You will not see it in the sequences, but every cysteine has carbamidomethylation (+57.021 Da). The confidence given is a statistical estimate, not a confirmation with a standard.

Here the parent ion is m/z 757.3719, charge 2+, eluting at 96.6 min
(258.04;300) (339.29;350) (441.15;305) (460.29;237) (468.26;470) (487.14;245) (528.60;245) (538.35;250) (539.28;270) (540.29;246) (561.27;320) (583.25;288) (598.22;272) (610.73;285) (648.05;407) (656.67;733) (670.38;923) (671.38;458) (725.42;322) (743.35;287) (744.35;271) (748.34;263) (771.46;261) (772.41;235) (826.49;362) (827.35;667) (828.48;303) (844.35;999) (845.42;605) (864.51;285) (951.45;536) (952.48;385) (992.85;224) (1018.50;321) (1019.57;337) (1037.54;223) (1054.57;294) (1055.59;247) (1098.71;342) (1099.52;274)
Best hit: QEEVEQTPLQEAL
Assignment confidence: good, 85%
Runners-up: something else (speculative, 15%)
Modified residues: none
Molecular formula: C64H104N16O26
Precursor mass error: -1.0 ppm
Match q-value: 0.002
Organism: Homo sapiens
Cleavage: one end was not made by the enzyme
Order not shown by the fragments: Q1-E2, E3-Q6, P8-L9, Q10-L13
Peak annotations: 258.04 -> b2+, 460.29 -> y4+, 468.26 -> b4-H2O+, 598.22 -> b5-NH3+, 670.38 -> y6+, 671.38 -> y6+ 13C, 743.35 -> b6+, 748.34 -> prec-H2O++, 771.46 -> y7+, 827.35 -> b7-NH3+, 828.48 -> b7-NH3+ 13C, 844.35 -> b7+, 845.42 -> b7+ 13C, 1037.54 -> b9-NH3+, 1054.57 -> b9+, 1055.59 -> b9+ 13C

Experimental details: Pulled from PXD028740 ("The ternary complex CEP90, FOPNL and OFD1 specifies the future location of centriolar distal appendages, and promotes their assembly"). The sample was prepared from Homo sapiens. The sample: strain: HEK293 Flp-In T-REx; material: centrosome-nucleus complexes; extract: streptavidin pull-down (BioID). Enzyme used for proteolysis: trypsin. The instrument in this experiment was Orbitrap Fusion; ions were fragmented by CID. Fragments were measured at unit resolution, so match them within 0.5 m/z.